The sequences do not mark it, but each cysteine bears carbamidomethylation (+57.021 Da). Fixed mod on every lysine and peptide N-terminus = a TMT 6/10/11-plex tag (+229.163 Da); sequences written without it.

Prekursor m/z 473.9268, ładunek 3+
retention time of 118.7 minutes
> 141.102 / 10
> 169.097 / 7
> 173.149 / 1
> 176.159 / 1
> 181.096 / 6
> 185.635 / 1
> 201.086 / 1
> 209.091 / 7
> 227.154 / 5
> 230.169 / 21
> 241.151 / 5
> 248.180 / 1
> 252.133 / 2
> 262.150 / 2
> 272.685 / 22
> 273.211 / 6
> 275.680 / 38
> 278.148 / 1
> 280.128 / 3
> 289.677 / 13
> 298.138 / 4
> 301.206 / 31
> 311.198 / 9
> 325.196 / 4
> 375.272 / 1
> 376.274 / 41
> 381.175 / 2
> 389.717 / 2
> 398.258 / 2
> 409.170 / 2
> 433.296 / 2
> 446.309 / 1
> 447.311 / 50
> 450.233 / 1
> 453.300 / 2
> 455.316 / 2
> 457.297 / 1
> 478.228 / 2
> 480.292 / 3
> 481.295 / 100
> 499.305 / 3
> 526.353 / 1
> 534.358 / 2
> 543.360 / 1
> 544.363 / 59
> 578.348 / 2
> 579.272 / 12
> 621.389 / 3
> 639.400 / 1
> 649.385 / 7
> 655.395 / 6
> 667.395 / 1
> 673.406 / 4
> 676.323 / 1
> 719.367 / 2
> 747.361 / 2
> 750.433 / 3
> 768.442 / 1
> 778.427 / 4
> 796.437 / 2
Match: APT[+79.9663]PAEPAK [0.99]
Modifications: phosphorylation on T3
Formula: C55[13C]8H105N12[15N]2O20P
Calculated monoisotopic mass: 1418.7576 Da
Mass error: +0.7 ppm
Bonds covered: 8 of 8
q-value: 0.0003
Protein match: Uncharacterized protein (CHLRE_12g498200v5, A8JGK2)
Residues the ladder does not order: none
Fragment matches: {"376.274": "y1 +K", "447.311": "y2 +A", "544.363": "y3 +P", "272.685": "y3++", "673.406": "y4 +E", "301.206": "b1 +A", "398.258": "b2 +P", "579.272": "b3 +T[+79.9663]", "676.323": "b4 +P", "747.361": "b5 +A", "526.353": "y3-H2O", "655.395": "y4-H2O", "481.295": "b3-H3PO4", "578.348": "b4-H3PO4", "649.385": "b5-H3PO4", "778.427": "b6-H3PO4", "273.211": "a1", "719.367": "a5", "141.102": "internal PA-CO", "169.097": "internal PA", "201.086": "internal AE", "280.128": "internal PAE-H2O", "298.138": "internal PAE", "230.169": "intact tag"}

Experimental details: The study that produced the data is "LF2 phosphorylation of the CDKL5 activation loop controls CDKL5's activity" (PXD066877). Source species: Chlamydomonas reinhardtii. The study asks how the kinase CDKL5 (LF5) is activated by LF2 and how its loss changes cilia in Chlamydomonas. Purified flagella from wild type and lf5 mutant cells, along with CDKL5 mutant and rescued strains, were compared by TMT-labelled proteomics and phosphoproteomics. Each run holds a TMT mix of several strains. The sample: method: TMT 6-plex, Q Exactive Plus. Digestion enzyme: trypsin. Precursors were fragmented using HCD.